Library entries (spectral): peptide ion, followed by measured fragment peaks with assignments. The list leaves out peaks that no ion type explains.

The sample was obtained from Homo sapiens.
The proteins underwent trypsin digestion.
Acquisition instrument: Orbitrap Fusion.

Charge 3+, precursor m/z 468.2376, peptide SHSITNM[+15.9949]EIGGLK
110.071[0.455] imm(H)
129.102[1.000] y1-H2O
130.087[0.294] y1-NH3
147.113[0.541] y1
173.130[0.306] internal-SI-CO
201.124[0.439] internal-SI
225.098[0.814] b2
260.195[0.283] y2
312.130[0.276] b3
374.241[0.988] y4
487.325[0.493] y5
616.374[0.387] y6
ID confidence: 0.99